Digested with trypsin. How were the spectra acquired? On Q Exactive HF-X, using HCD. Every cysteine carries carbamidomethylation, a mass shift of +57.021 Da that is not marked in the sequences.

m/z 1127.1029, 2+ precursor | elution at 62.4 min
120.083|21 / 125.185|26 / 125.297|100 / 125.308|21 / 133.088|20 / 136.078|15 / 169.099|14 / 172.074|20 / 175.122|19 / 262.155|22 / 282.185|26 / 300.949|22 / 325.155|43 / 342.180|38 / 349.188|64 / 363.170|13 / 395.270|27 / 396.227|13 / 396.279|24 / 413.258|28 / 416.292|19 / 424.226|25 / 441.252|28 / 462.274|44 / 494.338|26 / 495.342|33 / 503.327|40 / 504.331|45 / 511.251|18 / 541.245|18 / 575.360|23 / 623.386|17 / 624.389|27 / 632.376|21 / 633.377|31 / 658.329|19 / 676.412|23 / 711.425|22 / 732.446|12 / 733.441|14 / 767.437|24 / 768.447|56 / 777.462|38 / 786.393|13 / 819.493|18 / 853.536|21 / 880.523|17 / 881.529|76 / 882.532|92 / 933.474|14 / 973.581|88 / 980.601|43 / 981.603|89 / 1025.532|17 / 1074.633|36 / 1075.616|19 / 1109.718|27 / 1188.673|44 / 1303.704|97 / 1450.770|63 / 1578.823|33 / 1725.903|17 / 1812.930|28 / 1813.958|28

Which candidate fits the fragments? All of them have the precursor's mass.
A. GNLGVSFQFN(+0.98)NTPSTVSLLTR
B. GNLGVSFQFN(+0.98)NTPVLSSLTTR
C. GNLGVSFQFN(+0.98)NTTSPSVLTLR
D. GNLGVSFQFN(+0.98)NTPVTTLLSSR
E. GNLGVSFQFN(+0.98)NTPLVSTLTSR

Option D, GNLGVSFQFN(+0.98)NTPVTTLLSSR.

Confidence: very likely
Matched peaks:
120.083 → immonium F
172.074 → b2
175.122 → y1
262.155 → y2
325.155 → b4-NH3
342.180 → b4
349.188 → y3
363.170 → internal-SFQ
413.258 → a5
424.226 → b5-NH3
441.252 → b5
462.274 → y4
575.360 → y5
658.329 → b7-NH3
676.412 → y6
777.462 → y7
786.393 → b8-NH3
973.581 → y9
1074.633 → y10
1188.673 → y11
1303.704 → y12
1450.770 → y13
1578.823 → y14
1725.903 → y15
1812.930 → y16